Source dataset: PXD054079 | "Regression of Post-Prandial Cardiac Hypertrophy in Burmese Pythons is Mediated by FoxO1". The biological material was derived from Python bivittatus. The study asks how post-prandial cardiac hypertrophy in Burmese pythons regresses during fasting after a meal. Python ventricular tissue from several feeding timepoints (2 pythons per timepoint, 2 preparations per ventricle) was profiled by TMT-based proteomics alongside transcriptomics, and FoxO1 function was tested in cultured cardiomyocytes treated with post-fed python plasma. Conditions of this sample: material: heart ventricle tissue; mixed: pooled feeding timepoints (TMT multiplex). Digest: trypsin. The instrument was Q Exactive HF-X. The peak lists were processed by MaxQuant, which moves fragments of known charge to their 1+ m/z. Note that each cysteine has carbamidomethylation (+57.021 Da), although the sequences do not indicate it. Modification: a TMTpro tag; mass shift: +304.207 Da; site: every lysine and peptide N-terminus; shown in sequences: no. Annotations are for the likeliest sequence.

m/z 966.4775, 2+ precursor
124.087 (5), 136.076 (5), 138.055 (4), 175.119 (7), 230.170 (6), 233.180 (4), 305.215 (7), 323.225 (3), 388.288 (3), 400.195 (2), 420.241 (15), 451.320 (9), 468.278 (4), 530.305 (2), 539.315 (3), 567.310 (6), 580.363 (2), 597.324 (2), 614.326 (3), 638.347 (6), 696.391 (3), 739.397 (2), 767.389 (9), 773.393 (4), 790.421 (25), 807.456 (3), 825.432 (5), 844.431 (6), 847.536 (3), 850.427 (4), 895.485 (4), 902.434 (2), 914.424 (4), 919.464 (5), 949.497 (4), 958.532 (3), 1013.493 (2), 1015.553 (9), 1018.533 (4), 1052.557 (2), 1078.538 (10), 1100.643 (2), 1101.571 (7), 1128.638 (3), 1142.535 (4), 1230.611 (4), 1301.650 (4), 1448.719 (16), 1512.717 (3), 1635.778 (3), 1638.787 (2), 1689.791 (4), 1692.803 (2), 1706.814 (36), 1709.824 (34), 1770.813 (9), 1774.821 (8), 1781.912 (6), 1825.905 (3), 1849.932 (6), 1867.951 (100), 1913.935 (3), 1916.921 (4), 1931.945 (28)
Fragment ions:
y_1 175.119
y_4 530.305
y_6 790.421
y_7 919.464
y_8 1018.533
y_12 1512.717
b_1 420.241
b_2 567.310
b_3 638.347
b_4 767.389
b_5 914.424
b_6 1013.493
b_7 1142.535
y_3-NH3 400.195
y_6-NH3 773.393
y_7-NH3 902.434
y_9-CH4SO 1101.571
y_10-CH4SO 1230.611
y_11-CH4SO 1301.650
y_12-CH4SO 1448.719
b_5-CH4SO 850.427
b_6-CH4SO 949.497
b_7-CH4SO 1078.538
a_2 539.315
a_4 739.397
precursor 1931.945
imm(Y) 136.076
intact tag 305.215
Sequence: DFAEM(+15.99)VEPYLNQR
Probability correct: 99%
Other candidates: none in contention
Mods: oxidation on M5
Chemical formula: C79[13C]7H131N19[15N]2O27S
Calculated mass: 1930.9420 Da
Share of listed intensity explained: 39%
Bonds covered: 9 of 12
Protein's organism: Python bivittatus
Precursor neutral mass: 1930.940 Da
Order not fixed by the main ion series: P8-Y9, L10-Q12